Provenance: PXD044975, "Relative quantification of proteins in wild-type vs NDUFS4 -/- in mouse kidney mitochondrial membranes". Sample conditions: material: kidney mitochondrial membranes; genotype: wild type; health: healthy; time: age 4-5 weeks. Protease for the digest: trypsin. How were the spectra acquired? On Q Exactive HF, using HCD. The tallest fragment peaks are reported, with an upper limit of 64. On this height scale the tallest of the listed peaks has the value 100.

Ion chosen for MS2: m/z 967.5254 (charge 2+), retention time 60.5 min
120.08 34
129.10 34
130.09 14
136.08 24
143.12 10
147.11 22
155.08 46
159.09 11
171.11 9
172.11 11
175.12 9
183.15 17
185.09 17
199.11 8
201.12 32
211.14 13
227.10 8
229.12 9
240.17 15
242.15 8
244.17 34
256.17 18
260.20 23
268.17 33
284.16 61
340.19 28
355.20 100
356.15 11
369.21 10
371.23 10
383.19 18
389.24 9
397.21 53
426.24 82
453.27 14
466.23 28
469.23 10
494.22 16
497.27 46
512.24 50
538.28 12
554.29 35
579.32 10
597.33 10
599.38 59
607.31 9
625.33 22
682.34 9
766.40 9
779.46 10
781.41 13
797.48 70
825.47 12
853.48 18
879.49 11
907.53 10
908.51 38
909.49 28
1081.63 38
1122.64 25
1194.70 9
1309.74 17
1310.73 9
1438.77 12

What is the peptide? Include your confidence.
DLPGLEDLGVQPTPLELK
Assignment confidence: firm

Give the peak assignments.
a4 (355.20), internal-VQPT (426.24), y7 (797.48), y5 (599.38), internal-PGLE (397.21), internal-PGLED (512.24), y8-NH3 (908.51), y10 (1081.63), y1-H2O (129.10), internal-LPG (268.17), a2 (201.12), internal-PLE (340.19), y2 (260.20), b6 (625.33), y1 (147.11), y16++ (853.48), b4 (383.19), y12 (1309.74), internal-PLEL (453.27), y1-NH3 (130.09), internal-PTPLE (538.28), y13 (1438.77), a6 (597.33), y7-H2O (779.46), y8-H2O (907.53), y3-H2O (371.23), y3 (389.24), y11 (1194.70), b2 (229.12), b6-H2O (607.31)

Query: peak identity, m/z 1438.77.
The ion y13 gives the peak at m/z 1438.77; it corresponds to the last 13 residues (EDLGVQPTPLELK), charge 1+.

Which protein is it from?
NADH dehydrogenase [ubiquinone] 1 alpha subcomplex subunit 9, mitochondrial (Ndufa9, Q9DC69), residues 331 to 348.

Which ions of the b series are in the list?
b2, b4 and b6.

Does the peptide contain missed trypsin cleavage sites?
No missed cleavages.